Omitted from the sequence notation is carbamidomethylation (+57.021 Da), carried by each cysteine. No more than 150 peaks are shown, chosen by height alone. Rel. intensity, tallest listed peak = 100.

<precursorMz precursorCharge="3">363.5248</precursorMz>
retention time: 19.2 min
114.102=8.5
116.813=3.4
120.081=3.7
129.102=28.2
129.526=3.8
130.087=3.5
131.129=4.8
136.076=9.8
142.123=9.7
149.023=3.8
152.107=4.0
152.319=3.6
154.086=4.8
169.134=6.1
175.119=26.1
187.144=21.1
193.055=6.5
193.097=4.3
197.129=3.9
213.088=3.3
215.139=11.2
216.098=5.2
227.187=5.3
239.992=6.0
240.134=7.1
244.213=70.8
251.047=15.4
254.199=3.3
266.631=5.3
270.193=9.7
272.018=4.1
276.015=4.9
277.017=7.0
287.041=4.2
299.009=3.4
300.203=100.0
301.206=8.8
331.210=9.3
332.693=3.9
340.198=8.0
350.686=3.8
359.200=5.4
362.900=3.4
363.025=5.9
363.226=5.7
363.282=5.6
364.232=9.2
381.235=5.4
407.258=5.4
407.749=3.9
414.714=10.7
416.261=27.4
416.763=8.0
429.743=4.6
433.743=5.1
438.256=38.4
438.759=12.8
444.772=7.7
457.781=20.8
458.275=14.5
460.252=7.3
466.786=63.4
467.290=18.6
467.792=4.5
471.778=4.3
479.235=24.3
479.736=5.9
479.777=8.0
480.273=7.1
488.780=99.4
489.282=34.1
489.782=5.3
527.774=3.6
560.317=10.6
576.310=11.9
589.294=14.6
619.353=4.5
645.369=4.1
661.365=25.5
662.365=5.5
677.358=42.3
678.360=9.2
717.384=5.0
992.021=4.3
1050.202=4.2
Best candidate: IEEKEEGVR
Confidence in the match: fairly high
Formula: C45H77N13O18; Calculated monoisotopic mass: 1087.5510 Da; Precursor error: +1.5 ppm; Matched intensity: 11%; Backbone bonds with an ion: 5 of 8; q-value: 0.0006; Protein match: Uncharacterized protein (EHI_126970, C4LWX3); Protein positions: 246-254; Neutral mass: 1087.553 Da
Matched peaks: y1 (175.119) | a2 (215.139) | y3 (331.210) | y6-NH3++ (350.686) | y6++ (359.200) | y7-H2O++ (414.714) | y4 (460.252) | y8-H2O++ (479.235) | y8-H2O++ iso1 (479.736) | y5 (589.294) | y6 (717.384)

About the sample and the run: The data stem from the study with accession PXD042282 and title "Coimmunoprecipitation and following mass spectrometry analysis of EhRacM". The sample under study is from Entamoeba histolytica HM-1:IMSS. The sample: strain: HM-1:IMSS; material: trophozoites; genotype: empty vector (pEhEx-HA mock); treatment: DSP crosslinking; medium: BIS medium; extract: anti-HA co-immunoprecipitation eluate. Proteins were digested with trypsin. Spectra from Orbitrap Fusion Lumos.